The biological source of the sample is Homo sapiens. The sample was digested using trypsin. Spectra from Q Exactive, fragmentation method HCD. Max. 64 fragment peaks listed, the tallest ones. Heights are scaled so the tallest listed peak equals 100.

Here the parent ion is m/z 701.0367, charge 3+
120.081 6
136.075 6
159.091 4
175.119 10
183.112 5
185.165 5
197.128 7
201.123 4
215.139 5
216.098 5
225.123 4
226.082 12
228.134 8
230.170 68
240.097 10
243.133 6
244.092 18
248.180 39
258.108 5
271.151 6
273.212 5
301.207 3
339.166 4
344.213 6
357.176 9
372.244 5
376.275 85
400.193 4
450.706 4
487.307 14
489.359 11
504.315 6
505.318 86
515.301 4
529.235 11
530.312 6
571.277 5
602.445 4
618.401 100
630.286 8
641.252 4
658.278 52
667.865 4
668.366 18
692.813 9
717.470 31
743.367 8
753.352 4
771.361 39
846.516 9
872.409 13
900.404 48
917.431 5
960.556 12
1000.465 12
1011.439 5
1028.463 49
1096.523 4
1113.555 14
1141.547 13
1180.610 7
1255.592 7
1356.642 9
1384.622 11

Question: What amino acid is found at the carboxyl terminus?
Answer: It is lysine (K).

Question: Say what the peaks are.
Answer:
y1 +K(+229.16) 376.28
y2 +E 505.32
y3 +I 618.40
y4 +V 717.47
y5 +E 846.52
y6 +N 960.56
b2 +NR 271.15
b3 +E 400.19
b4 +E 529.24
b5 +E 658.28
b6 +I 771.36
b7 +E 900.40
b7^2+ 450.71
b8 +Q 1028.46
b9 +L 1141.55
b9^2+ 571.28
b10 +N 1255.59
b11 +E 1384.62
b11^2+ 692.81
y2-H2O 487.31
b5-NH3 641.25
b6-H2O 753.35
b8-NH3 1011.44
a5 630.29
a6 743.37
a7 872.41
a8 1000.47
a9 1113.56
a11 1356.64
internal EI-CO 215.14
internal NE-CO 216.10
internal EI-H2O 225.12
internal NE-H2O 226.08
internal LN 228.13
internal EQ-H2O 240.10
internal EI 243.13
internal NE 244.09
internal EQ 258.11
internal LNE-H2O 339.17
internal LNE 357.18
cleaved tag 230.17

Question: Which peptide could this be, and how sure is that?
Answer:
#1 NREEEIEQLNEVIEK(+229.16), secure

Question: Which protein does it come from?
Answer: A-kinase anchor protein 9 (AKAP9, Q99996), residues 2344 to 2358.

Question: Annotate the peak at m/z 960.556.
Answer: m/z 960.556 is assigned as y6, that is, the last 6 residues (NEVIEK), charge 1+.